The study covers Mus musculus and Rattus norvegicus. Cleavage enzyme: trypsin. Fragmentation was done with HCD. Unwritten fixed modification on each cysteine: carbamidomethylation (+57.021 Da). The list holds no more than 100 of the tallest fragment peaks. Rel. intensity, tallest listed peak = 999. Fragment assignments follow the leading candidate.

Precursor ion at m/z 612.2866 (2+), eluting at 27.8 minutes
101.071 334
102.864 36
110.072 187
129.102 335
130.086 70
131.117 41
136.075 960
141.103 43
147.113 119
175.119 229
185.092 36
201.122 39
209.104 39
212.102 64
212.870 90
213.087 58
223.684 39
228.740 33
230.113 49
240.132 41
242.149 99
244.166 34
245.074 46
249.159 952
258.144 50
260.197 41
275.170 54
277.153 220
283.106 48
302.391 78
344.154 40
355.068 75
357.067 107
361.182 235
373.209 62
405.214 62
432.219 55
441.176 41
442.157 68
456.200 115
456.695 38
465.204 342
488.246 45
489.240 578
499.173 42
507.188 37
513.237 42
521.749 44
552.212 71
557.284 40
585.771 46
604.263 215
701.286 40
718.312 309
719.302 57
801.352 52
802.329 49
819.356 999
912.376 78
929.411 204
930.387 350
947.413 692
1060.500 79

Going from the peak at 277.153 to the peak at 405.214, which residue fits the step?
The distance between the peaks is 128.061, which fits the residue mass of glutamine (Q), 128.059.

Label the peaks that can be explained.
819.356 (y8), 136.075 (immonium Y), 249.159 (a2), 947.413 (y9), 489.240 (y5), 930.387 (y9-17), 465.204 (y9-18^2), 101.071 (immonium Q), 718.312 (y7), 361.182 (y3), 175.119 (y1), 277.153 (b2), 604.263 (y6), 929.411 (y9-18), 242.149 (int. LQ), 1060.500 (y10), 212.102 (int. QT-18), 405.214 (b3), 432.219 (y4), 801.352 (y8-18), 802.329 (y8-17), 230.113 (int. QT), 488.246 (b4-18), 521.749 (y10-18^2), 701.286 (y7-17), 344.154 (y3-17)

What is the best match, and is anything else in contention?
- YLQTNDGAGER, 0.99

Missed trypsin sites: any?
None were missed.

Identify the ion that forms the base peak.
The peak at m/z 819.356 comes from y8, that is, the last 8 residues (TNDGAGER), charge 1+.